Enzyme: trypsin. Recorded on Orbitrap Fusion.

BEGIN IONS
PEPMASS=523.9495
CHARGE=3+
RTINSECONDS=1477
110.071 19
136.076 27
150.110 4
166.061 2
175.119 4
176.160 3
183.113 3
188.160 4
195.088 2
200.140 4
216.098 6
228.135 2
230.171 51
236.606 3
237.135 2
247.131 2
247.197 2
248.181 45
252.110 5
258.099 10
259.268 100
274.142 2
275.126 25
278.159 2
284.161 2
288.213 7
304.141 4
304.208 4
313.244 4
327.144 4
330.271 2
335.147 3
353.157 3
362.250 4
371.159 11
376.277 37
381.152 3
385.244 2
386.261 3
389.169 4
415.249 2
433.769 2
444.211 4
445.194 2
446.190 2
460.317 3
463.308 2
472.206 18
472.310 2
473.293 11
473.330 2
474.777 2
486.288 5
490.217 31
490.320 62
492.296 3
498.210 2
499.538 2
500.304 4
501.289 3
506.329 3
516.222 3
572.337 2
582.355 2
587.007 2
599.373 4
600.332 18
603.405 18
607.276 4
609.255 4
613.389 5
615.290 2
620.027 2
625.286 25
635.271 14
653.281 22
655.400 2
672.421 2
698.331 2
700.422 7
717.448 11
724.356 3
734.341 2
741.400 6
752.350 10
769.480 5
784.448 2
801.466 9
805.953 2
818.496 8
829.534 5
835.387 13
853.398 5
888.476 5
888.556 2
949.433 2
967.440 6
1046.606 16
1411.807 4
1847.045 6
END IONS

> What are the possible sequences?
* HHNTYVTNLNK(tmt) (confident, 99%)

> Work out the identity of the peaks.
y2 490.32
tag ion 230.17
y1 376.28
b4 490.22
immonium Y 136.08
b2 275.13
a5 625.29
b5 653.28
immonium H 110.07
y3 603.41
b4-H2O 472.21
b5-H2O 635.27
b7-H2O 835.39
y2-NH3 473.29
b3-H2O 371.16
y4 717.45
b6 752.35
y5-NH3 801.47
y5 818.50
y4-NH3 700.42
int NT 216.10
b8 967.44
int HN 252.11
b7 853.40
b5^2 327.14
b3 389.17
int NL-CO 200.14
a6 724.36
int HNT 353.16
b4-H2O^2 236.61
int HNT-H2O 335.15
int HNTY 516.22
b6-H2O 734.34
y2-H2O 472.31
a2 247.13
b8-H2O 949.43
b3^2 195.09
int NL 228.14